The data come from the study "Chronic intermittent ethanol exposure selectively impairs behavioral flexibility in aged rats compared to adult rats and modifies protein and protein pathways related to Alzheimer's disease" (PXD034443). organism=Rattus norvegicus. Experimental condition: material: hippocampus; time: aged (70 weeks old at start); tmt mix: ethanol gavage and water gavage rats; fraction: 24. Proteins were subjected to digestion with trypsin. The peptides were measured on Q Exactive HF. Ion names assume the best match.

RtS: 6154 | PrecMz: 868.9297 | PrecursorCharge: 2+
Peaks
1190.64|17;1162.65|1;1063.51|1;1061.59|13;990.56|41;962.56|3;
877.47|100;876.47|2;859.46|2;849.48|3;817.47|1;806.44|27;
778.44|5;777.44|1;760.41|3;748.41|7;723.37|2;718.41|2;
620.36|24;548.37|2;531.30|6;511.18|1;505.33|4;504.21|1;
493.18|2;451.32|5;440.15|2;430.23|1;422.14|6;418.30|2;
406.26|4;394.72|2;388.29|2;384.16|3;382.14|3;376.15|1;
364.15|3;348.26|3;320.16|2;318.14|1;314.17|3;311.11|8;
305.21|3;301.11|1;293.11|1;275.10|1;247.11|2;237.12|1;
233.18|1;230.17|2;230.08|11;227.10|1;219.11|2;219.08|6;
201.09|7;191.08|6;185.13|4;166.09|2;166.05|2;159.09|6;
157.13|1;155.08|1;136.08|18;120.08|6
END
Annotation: 877.47 b5; 990.56 b6; 806.44 b4; 620.36 b3; 136.08 imm Y; 1190.64 b8; 1061.59 b7; 311.11 int. YM(+15.99); 201.09 int. AE; 219.08 int. M(+15.99)A; 191.08 int. M(+15.99)A-CO; 422.14 int. EYM(+15.99)-H2O; 120.08 imm F; 159.09 imm W; 778.44 a4; 505.33 b2; 406.26 b1; 185.13 int. AL; 305.21 intact tag; 849.48 a5; 382.14 int. YM(+15.99)A; 384.16 y3; 314.17 int. LAE; 962.56 a6; 364.15 int. AEY; 320.16 y3-CH4SO; 440.15 int. EYM(+15.99); 166.09 y1; 859.46 b5-H2O; 219.11 y2-H2O; 275.10 int. EY-H2O; 293.11 int. EY; 1162.65 a8; 157.13 int. AL-CO; 237.12 y2; 511.18 int. AEYM(+15.99)
Best hit: (+304.21)-TVDWALAEYM(+15.99)AF
Confidence: secure, 99%
Molecular formula: C75[13C]7H118N14[15N]2O23S
Precursor error: -0.2 ppm
Neutral mass: 1735.845 Da
Order taken from the database: none